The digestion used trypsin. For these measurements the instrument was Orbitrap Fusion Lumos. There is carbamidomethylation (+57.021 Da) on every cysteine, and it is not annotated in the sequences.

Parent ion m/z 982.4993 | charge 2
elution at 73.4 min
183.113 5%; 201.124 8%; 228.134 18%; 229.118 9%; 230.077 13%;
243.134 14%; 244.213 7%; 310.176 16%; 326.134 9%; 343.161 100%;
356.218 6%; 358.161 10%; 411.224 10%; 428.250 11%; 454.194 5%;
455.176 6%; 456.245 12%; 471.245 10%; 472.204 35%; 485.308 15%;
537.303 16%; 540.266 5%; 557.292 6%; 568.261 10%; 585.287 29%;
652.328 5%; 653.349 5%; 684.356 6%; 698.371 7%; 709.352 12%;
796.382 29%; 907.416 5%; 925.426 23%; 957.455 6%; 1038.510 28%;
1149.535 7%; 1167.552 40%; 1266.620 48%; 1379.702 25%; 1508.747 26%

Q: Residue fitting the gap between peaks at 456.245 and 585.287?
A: Gap 129.042: glutamate (E), residue mass 129.043.

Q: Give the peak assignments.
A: 343.161 (b3), 1266.620 (y11), 1167.552 (y10), 472.204 (internal NDIE), 585.287 (b5), 796.382 (y7), 1038.510 (y9), 1508.747 (y13), 1379.702 (y12), 925.426 (y8), 228.134 (b2), 537.303 (y4), 310.176 (y2), 243.134 (internal IE), 230.077 (internal ND), 456.245 (b4), 709.352 (y6), 428.250 (a4), 358.161 (internal DIE), 568.261 (b5-17), 471.245 (internal DIEI), 229.118 (internal DI), 326.134 (b3-17), 201.124 (internal DI-28), 698.371 (b6), 1149.535 (y10-18), 557.292 (a5), 356.218 (internal IEI), 652.328 (y5), 907.416 (y8-18)

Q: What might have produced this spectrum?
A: INDIEIVELESGDNIYK (confidence 99%)

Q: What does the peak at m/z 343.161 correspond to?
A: m/z 343.161: b3, the first 3 residues (IND), charge 1+.

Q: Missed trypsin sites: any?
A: There are none.